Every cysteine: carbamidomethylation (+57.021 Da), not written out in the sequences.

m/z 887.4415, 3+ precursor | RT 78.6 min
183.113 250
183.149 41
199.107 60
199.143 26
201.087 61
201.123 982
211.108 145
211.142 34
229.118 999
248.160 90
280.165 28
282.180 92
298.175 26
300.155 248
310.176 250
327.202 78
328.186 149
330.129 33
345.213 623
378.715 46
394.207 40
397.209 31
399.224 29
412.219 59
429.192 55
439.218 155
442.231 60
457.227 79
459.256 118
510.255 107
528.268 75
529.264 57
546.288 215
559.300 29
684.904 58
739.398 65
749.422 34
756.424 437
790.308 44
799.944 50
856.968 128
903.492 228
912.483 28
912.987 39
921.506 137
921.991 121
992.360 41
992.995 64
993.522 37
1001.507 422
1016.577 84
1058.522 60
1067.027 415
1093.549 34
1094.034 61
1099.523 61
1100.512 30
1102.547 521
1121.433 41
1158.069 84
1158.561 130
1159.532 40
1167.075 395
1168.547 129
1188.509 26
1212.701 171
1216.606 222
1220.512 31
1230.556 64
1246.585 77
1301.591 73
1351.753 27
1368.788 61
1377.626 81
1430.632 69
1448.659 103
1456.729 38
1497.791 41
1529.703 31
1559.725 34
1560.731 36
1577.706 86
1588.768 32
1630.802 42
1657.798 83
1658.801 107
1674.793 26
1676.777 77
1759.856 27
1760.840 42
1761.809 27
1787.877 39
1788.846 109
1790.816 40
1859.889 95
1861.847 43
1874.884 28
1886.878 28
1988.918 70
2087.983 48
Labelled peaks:
mz,ion
248.160,y2
345.213,y3
459.256,y4
546.288,y5
756.424,y7
378.715,y7++
903.492,y8
1016.577,y9
1212.701,y11
1368.788,y12
684.904,y12++
749.422,y13++
799.944,y14++
856.968,y15++
1001.507,y17++
1067.027,y18++
1102.547,y19++
1167.075,y20++
1216.606,y21++
229.118,b2
328.186,b3
457.227,b4
528.268,b5
1158.561,b20++
327.202,y3-H2O
442.231,y4-NH3
529.264,y5-NH3
739.398,y7-NH3
1351.753,y12-NH3
912.483,y16-H2O++
912.987,y16-NH3++
992.995,y17-NH3++
1058.522,y18-NH3++
1093.549,y19-H2O++
1094.034,y19-NH3++
1158.069,y20-H2O++
211.108,b2-H2O
310.176,b3-H2O
439.218,b4-H2O
510.255,b5-H2O
1886.878,b16-H2O
201.123,a2
183.149,PI-CO internal
199.107,PT internal
199.143,VV internal
201.087,EA internal
211.142,PI internal
280.165,PIS-H2O internal
298.175,PIS internal
300.155,VEA internal
399.224,VVEA internal
412.219,PISN internal
Peptide: EVVEAMCENTERPVIFPISNPTK
P(correct): 0.99
Mods: only the fixed ones | Molecular formula: C115H186N30O38S2 | Bond coverage: 17 of 22 | Protein: Malolactic enzyme (IGS65_008360, A0AAX1K1Q5) | Residues: 384-406 | Organism: Streptococcus mutans | Measured neutral mass: 2659.303 Da | Stretches of unproven order: E1-V2, C7-E8, P13-V14, P17-I18, T22-K23

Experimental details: Sample organism: Streptococcus mutans serotype C. Sample details: material: cytoplasmic membrane; medium: Terleckyj defined medium; genotype: srtA deletion. Cleaved with trypsin. The experiment used Q Exactive HF as its mass spectrometer.